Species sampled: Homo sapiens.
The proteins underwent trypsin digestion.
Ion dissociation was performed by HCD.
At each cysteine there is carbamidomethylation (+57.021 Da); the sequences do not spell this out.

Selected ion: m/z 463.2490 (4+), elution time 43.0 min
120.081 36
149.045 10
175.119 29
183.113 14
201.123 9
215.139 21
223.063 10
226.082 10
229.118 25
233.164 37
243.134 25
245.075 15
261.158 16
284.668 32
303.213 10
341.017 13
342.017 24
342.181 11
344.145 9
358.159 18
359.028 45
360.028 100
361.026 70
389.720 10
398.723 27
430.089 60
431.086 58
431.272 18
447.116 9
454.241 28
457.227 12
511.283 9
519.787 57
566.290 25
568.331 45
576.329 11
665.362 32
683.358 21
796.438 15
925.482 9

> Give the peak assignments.
175.119: y_1 +R
303.213: y_2 +K
431.272: y_3 +Q
568.331: y_4 +H
284.668: y_4^2
683.358: y_5 +D
342.181: y_5^2
796.438: y_6 +L
398.723: y_6^2
519.787: y_8^2 +LE
576.329: y_9^2 +L
229.118: b_2 +ID
358.159: b_3 +Q(deam)
457.227: b_4 +V
389.720: y_6-H2O^2
454.241: y_7-H2O^2
201.123: a_2
344.145: int(DQ(deam)V)

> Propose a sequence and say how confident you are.
IDQ(deam)VNQLLELDHQKR (good, 90%)

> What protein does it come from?
COP9 signalosome complex subunit 2 (COPS2, P61201), residues 402 to 416.

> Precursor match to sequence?
Error -1.3 ppm vs. calculated m/z 463.2496.